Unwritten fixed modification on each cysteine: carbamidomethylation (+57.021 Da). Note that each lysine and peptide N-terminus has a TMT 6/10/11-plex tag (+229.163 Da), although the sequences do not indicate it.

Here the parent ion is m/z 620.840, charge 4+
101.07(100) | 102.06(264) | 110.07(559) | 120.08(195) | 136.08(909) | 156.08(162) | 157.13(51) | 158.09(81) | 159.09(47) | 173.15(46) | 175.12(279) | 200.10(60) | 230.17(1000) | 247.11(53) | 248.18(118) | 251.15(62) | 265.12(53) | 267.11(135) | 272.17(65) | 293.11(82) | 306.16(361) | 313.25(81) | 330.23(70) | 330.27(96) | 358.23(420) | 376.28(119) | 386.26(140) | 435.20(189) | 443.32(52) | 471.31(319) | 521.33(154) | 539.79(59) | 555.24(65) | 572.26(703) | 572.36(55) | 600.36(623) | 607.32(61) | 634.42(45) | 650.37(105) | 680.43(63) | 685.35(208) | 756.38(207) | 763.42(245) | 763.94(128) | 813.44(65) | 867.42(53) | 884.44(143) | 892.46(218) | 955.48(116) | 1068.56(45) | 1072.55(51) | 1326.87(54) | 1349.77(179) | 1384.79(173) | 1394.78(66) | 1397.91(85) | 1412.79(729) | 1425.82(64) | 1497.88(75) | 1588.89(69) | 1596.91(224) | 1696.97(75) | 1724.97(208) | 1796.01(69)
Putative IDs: {"QIEYEYKLAQALHEMR": "confident, 99%"}
Chemical formula: C106[13C]8H180N26[15N]2O31S; Calculated mass: 2479.3299 Da; Matched intensity: 83%; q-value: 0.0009; Source protein: Lamin-B1 (LMNB1, P20700); Taxon: Homo sapiens; Order taken from the database: none
Ions assigned: 230.17 is intact tag | 136.08 is immonium Y | 1412.79 is b7 | 572.26 is y4 | 600.36 is b3 | 110.07 is immonium H | 358.23 is b1 | 306.16 is y2 | 471.31 is b2 | 175.12 is y1 | 102.06 is immonium E | 763.42 is b4 | 1596.91 is b9 | 892.46 is b5 | 1724.97 is b10 | 685.35 is y5 | 756.38 is y6 | 435.20 is y3 | 1384.79 is a7 | 521.33 is YK internal | 884.44 is y7 | 267.11 is HE internal | 955.48 is y8 | 650.37 is EYK internal | 101.07 is immonium Q | 293.11 is EY internal | 158.09 is y1-NH3 | 1696.97 is a10 | 330.23 is a1 | 1796.01 is b11 | 1588.89 is y11 | 1394.78 is b7-H2O | 813.44 is YEYK internal | 555.24 is y4-NH3 | 1425.82 is y10 | 251.15 is LH internal | 200.10 is AQ internal | 572.36 is a3 | 265.12 is EY-CO internal | 867.42 is y7-NH3 | 443.32 is a2 | 634.42 is YKL internal | 1068.56 is y9

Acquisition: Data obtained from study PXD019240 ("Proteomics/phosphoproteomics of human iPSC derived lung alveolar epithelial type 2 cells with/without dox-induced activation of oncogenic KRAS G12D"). Material from Homo sapiens was analysed. Experimental condition: strain: iPSC line with NKX2-1 GFP and SFTPC tdTomato reporters; material: iPSC-derived alveolar epithelial type 2 cells; genotype: doxycycline-inducible KRAS G12D in AAVS1; extract: whole proteome; tmt mix: doxycycline vs vehicle. The proteins were cleaved with trypsin. Acquisition was done on Q Exactive HF-X. Fragment m/z values are singly charged equivalents where a charge could be assigned, and as recorded otherwise.